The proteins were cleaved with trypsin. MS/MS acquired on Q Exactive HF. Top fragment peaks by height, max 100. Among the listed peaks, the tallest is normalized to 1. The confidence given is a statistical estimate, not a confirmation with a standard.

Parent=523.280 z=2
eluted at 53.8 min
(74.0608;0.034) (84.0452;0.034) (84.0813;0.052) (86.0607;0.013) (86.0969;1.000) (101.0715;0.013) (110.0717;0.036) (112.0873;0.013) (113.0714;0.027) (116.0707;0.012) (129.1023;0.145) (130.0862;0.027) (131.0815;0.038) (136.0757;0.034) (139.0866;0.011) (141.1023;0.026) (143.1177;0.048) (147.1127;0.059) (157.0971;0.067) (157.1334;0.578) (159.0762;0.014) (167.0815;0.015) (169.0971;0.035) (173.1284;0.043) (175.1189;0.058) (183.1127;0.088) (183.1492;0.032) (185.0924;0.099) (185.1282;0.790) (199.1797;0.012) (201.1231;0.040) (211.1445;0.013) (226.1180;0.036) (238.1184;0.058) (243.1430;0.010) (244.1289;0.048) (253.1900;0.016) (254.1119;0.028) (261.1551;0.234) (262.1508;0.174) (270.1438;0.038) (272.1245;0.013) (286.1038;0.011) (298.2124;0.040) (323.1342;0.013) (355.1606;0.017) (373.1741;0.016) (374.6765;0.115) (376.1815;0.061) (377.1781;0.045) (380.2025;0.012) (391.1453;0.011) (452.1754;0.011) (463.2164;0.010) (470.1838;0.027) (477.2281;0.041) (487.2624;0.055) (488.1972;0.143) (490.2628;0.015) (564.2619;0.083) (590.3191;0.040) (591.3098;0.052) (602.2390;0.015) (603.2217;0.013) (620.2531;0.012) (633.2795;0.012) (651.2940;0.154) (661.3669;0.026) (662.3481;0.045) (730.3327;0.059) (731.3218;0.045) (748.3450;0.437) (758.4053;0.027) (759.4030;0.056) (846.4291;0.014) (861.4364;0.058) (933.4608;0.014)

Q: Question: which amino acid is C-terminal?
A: K, lysine.

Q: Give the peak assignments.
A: 147.1127 [y1 +K], 261.1551 [y2 +N], 376.1815 [y3 +D], 477.2281 [y4 +T], 564.2619 [y5 +S], 651.2940 [y6 +S], 748.3450 [y7 +P], 374.6765 [y7^2+], 861.4364 [y8 +L], 185.1282 [b2 +AL], 298.2124 [b3 +L], 129.1023 [y1-H2O], 130.0862 [y1-NH3], 243.1430 [y2-H2O], 244.1289 [y2-NH3], 633.2795 [y6-H2O], 730.3327 [y7-H2O], 731.3218 [y7-NH3], 157.1334 [a2], 157.0971 [internal PS-CO], 167.0815 [internal PS-H2O], 183.1492 [internal LP-CO], 185.0924 [internal PS], 211.1445 [internal LP], 254.1119 [internal PSS-H2O], 272.1245 [internal PSS], 373.1741 [internal PSST], 391.1453 [internal SSTD], 488.1972 [internal PSSTD], 602.2390 [internal PSSTDN], 74.0608 [T immonium], 84.0813 [K-NH3 immonium], 86.0969 [L/I immonium]

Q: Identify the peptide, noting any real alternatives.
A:
1) ALLPSSTDNK [high, 99%]

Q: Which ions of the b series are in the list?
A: b2 and b3.

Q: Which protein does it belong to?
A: Rhodanese domain-containing protein (LOC100784482, I1MKL0), residues 358 to 367.

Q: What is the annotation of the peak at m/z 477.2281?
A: m/z 477.2281, ion y4, the last 4 residues (TDNK), charge 1+.